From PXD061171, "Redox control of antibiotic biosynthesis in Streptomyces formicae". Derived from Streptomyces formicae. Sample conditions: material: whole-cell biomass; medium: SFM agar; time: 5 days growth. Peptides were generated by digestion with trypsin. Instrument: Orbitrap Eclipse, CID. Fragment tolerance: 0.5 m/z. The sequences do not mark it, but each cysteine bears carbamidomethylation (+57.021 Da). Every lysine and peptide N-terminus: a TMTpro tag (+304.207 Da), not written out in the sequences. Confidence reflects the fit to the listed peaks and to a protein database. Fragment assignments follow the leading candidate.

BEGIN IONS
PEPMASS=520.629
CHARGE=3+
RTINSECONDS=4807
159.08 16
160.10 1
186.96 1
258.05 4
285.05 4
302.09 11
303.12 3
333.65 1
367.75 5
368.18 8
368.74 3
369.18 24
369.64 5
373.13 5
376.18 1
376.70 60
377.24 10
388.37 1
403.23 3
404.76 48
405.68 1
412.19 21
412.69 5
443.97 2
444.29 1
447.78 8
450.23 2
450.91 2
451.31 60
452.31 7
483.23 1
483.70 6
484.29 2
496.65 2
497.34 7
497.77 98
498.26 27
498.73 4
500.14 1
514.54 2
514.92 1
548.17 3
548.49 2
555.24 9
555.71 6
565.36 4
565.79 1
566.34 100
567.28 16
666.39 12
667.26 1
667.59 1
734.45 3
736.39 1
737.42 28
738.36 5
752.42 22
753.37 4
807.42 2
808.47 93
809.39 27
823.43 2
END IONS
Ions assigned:
- W immonium, 159.08
- b4 2+, 369.18
- y3 2+, 376.70
- y4-H2O 2+, 403.23
- b5 2+, 404.76
- y4 2+, 412.19
- y5 2+, 447.78
- y1, 451.31
- y1 iso1, 452.31
- y6 2+, 497.34
- b6 2+, 498.26
- b7 2+, 555.24
- y2, 566.34
- b3, 666.39
- b3 iso1, 667.26
- y3-H2O, 734.45
- b4, 737.42
- b4 iso1, 738.36
- y3, 752.42
- y3 iso1, 753.37
- b5, 808.47
- b5 iso1, 809.39
- y4, 823.43
Leading candidate: DFVAAWDK (confidence 0.99)
Formula: C61[13C]14H112N12[15N]4O19 | Calculated monoisotopic mass: 1558.8641 Da | Backbone bonds with an ion: 6 of 7 | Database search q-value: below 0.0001 | Protein: Catalase-peroxidase (katG, A0ABY3WQJ1) | Position in protein: 726-733 | Residues whose order the peaks leave open: D1-F2